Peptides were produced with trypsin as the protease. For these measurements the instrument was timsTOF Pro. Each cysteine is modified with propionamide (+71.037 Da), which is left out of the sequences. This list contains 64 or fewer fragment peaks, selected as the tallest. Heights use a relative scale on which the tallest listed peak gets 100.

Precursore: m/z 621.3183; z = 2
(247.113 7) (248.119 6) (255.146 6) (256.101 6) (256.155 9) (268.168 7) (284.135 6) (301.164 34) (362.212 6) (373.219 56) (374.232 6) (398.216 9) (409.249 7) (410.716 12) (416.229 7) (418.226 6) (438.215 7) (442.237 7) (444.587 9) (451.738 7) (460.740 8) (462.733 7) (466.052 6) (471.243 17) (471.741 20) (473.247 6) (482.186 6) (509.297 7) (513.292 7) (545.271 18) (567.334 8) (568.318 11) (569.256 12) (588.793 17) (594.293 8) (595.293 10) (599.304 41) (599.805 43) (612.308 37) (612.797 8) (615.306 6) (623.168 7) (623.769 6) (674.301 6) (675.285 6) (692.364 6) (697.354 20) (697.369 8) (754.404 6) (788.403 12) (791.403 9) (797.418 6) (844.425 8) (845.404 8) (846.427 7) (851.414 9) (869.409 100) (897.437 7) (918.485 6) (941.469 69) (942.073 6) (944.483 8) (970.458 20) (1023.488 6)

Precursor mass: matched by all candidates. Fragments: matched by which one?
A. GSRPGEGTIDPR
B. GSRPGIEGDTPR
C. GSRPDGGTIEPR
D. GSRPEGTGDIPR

Choice B, GSRPGIEGDTPR. Match counts for b and y ions: 6 for A, 12 for B, 6 for C and 6 for D.

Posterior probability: 99%
Ion assignments: 373.219 -> y3 +TPR | 545.271 -> y5 +GD | 674.301 -> y6 +E | 844.425 -> y8 +GI | 941.469 -> y9 +P | 471.243 -> y9++ | 301.164 -> b3 +GSR | 398.216 -> b4 +P | 568.318 -> b6 +GI | 697.369 -> b7 +E | 869.409 -> b9 +GD | 970.458 -> b10 +T | 255.146 -> y2-NH3 | 462.733 -> y9-NH3++ | 284.135 -> b3-NH3 | 438.215 -> b5-NH3 | 851.414 -> b9-H2O | 612.308 -> p-H2O++ | 612.797 -> p-NH3++ | 268.168 -> PGI internal | 569.256 -> PGIEGD internal | 471.741 -> y9++ M+1